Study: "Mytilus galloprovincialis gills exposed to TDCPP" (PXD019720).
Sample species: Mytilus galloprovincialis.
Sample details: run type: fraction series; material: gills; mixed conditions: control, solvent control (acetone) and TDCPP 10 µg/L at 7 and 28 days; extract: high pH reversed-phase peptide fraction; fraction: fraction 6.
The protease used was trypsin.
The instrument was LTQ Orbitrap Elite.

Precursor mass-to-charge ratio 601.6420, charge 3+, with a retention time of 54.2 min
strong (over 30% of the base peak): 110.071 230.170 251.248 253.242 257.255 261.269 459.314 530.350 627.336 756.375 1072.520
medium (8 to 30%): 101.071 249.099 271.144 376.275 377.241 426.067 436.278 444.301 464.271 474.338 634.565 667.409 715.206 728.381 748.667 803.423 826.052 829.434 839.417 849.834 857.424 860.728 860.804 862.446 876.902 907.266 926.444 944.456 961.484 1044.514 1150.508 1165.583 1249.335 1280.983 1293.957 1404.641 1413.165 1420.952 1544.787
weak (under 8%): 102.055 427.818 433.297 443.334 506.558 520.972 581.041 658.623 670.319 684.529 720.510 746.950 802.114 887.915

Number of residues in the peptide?
It contains 11 residues.

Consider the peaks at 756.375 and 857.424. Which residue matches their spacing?
A gap of 101.049 fits threonine (T), residue mass 101.048.

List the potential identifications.
(+229.16)-AYYETSQHAM(+15.99)K(+229.16)
Certainty: 98%

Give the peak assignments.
[(101.071, "imm. Q"), (102.055, "imm. E"), (110.071, "imm. H"), (230.170, "intact tag"), (376.275, "y1"), (436.278, "a2"), (459.314, "y2-CH4SO"), (464.271, "b2"), (530.350, "y3-CH4SO"), (627.336, "b3"), (667.409, "y4-CH4SO"), (728.381, "a4"), (756.375, "b4"), (829.434, "a5"), (839.417, "b5-H2O"), (857.424, "b5"), (926.444, "b6-H2O"), (944.456, "b6"), (1044.514, "a7"), (1072.520, "b7")]

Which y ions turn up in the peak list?
y1.

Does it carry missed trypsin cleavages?
Missed cleavages: none.

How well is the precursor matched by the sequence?
Calculated m/z: 601.6431; error: -1.8 ppm.